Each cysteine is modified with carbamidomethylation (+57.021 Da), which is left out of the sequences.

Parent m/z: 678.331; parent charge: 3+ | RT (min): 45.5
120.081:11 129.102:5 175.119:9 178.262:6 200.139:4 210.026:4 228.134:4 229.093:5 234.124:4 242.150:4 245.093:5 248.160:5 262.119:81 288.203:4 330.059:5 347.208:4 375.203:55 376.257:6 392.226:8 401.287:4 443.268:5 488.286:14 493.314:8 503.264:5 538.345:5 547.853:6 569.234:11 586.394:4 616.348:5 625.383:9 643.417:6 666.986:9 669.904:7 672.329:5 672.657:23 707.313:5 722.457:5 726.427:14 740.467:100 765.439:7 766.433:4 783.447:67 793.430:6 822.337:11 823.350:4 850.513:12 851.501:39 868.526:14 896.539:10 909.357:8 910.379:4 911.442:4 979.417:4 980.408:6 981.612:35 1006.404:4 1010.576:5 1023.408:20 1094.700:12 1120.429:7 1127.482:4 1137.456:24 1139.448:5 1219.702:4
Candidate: (+43.01)-AGSRYEDSNNLGTSHLLR
How sure: 60%
Peak annotations: y1 175.119, y2 288.203, y3 401.287, y4 538.345, y5 625.383, y6 726.427, y7 783.447, y7^2 392.226, y8 896.539, y9 1010.576, b6 707.313, b7 822.337, b9 1023.408, b10 1137.456, b10^2 569.234, y7-H2O 765.439, b10-NH3 1120.429, prec-H2O^3 672.329, prec-NH3^3 672.657

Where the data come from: organism=Mus musculus. Recorded for this sample: material: kidney; time: adult; extract: 80S ribosome (monosome) proteins. Digestion enzyme: trypsin. Precursors were fragmented using HCD; instrument: Orbitrap Fusion Lumos.